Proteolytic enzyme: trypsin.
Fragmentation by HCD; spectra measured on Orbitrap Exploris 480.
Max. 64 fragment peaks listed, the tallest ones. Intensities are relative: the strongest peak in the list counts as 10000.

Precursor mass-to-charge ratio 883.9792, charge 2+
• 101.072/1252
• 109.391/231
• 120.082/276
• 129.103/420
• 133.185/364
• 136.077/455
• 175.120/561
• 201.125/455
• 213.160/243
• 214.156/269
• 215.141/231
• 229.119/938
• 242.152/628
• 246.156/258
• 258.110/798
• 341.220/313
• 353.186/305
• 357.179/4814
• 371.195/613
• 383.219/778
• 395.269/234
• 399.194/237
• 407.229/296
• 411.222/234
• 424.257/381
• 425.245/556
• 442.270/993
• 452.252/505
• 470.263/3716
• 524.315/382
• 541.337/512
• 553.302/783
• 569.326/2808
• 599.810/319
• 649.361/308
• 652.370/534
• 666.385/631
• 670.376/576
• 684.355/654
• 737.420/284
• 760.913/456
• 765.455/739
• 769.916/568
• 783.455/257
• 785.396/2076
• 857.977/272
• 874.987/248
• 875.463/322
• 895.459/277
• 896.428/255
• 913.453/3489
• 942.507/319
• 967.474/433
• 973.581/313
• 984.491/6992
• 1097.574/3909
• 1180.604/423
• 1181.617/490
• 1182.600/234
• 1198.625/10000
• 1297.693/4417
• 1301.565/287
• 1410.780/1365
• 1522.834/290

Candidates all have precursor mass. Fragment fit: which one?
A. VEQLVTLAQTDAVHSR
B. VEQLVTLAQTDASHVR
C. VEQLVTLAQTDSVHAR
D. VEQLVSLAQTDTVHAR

Answer: C
Series b and y, matched ions: 17 for A, 17 for B, 19 for C and 12 for D.

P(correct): 99%
Fragment matches: 101.072 is imm(Q), 175.120 is y1, 201.125 is a2, 213.160 is int(LV), 214.156 is int(QL-CO), 215.141 is int(TL), 229.119 is b2, 242.152 is int(QL), 246.156 is y2, 258.110 is int(EQ), 341.220 is int(QLV), 353.186 is int(EQL-H2O), 357.179 is b3, 371.195 is int(EQL), 383.219 is y3, 442.270 is a4, 452.252 is b4-H2O, 470.263 is b4, 541.337 is a5, 569.326 is b5, 599.810 is y11++, 652.370 is b6-H2O, 670.376 is b6, 684.355 is y6, 760.913 is y14-H2O++, 765.455 is b7-H2O, 769.916 is y14++, 783.455 is b7, 785.396 is y7, 875.463 is prec-NH3++, 896.428 is y8-NH3, 913.453 is y8, 967.474 is y9-NH3, 984.491 is y9, 1097.574 is y10, 1180.604 is b11-H2O, 1181.617 is b11-NH3, 1198.625 is b11, 1297.693 is y12, 1410.780 is y13